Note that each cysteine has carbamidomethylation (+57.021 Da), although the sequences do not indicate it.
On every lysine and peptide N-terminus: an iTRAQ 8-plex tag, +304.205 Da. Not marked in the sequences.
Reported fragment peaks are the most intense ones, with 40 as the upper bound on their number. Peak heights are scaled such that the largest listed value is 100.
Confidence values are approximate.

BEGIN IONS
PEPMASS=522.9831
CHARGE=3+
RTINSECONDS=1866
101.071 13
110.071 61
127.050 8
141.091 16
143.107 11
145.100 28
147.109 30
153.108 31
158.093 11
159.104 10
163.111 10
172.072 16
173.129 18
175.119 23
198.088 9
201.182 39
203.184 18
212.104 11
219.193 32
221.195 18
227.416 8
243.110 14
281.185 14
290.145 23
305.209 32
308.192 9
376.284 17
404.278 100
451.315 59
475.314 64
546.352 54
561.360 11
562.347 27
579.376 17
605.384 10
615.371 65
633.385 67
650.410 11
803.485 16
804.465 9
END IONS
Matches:
- VAASIGNAQK, very strong, 99%
Calculated monoisotopic mass: 1565.9351 Da; Error: -4.8 ppm; Intensity explained: 56%; Bonds covered: 8 of 9; Residues the ladder does not order: I5-G6
What each peak is: 451.32 y1 | 579.38 y2 | 650.41 y3 | 404.28 b1 | 475.31 b2 | 546.35 b3 | 633.39 b4 | 803.49 b6 | 561.36 y2-H2O | 562.35 y2-NH3 | 615.37 b4-H2O | 376.28 a1 | 605.38 a4 | 172.07 int GN | 101.07 immonium Q | 305.21 whole tag

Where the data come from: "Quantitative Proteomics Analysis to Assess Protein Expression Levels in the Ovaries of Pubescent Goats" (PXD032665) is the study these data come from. Sample origin: Capra hircus. The peptides come from proteins digested with trypsin. Instrument for these spectra: Q Exactive HF.